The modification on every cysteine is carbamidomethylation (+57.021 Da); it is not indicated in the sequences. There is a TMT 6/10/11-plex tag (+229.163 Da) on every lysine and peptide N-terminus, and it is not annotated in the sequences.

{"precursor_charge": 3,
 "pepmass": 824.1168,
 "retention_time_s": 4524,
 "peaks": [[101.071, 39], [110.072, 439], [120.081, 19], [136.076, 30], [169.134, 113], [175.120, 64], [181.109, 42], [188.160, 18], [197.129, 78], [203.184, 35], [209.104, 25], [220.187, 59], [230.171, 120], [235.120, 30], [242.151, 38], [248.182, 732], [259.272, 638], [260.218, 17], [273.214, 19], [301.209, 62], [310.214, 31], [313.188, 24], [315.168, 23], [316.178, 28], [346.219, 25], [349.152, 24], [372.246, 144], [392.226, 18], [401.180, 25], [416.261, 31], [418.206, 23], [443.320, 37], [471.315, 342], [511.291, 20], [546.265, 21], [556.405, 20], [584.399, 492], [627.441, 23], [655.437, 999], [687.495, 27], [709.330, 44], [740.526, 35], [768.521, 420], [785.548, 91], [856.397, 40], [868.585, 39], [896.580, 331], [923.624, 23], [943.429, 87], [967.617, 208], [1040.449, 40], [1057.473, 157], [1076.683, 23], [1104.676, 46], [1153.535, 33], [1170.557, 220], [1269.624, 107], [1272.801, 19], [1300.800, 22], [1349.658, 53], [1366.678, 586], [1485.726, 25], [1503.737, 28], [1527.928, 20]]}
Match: AAVLALQAHPVLNSFYQNER - high, 99%
Chemical formula: C109[13C]4H177N30[15N]O31
Error: -1.8 ppm
Explained intensity: 77%
Backbone bonds with an ion: 18 of 19
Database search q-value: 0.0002
Neutral mass: 2469.329 Da
Annotated peaks: 175.120 (y1); 418.206 (y3); 546.265 (y4); 709.330 (y5); 856.397 (y6); 943.429 (y7); 1057.473 (y8); 1170.557 (y9); 1269.624 (y10); 1366.678 (y11); 1503.737 (y12); 301.209 (b1); 372.246 (b2); 471.315 (b3); 584.399 (b4); 655.437 (b5); 768.521 (b6); 896.580 (b7); 967.617 (b8); 1104.676 (b9); 1300.800 (b11); 1527.928 (b13); 401.180 (y3-NH3); 1040.449 (y8-NH3); 1153.535 (y9-NH3); 1349.658 (y11-NH3); 1485.726 (y12-H2O); 273.214 (a1); 443.320 (a3); 556.405 (a4); 627.441 (a5); 740.526 (a6); 868.585 (a7); 1076.683 (a9); 1272.801 (a11); 169.134 (internal-PV-CO); 181.109 (internal-AH-CO); 197.129 (internal-PV); 209.104 (internal-AH); 235.120 (internal-HP); 242.151 (internal-LQ); 310.214 (internal-PVL); 313.188 (internal-ALQ); 315.168 (internal-LNS); 349.152 (internal-NSF); 511.291 (internal-PVLNS); 101.071 (immonium Q); 110.072 (immonium H); 120.081 (immonium F); 136.076 (immonium Y); 230.171 (whole tag)

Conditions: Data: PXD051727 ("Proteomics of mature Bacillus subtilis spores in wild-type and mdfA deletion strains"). The material is from Bacillus subtilis PY79. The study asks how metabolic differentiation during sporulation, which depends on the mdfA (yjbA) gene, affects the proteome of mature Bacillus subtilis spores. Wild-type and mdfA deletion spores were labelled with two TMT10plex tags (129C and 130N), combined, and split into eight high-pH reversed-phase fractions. Sample details: strain: PY79; material: mature spores; extract: high pH reversed-phase peptide fraction; fraction: 8. The proteins underwent trypsin digestion. Acquired on Orbitrap Fusion.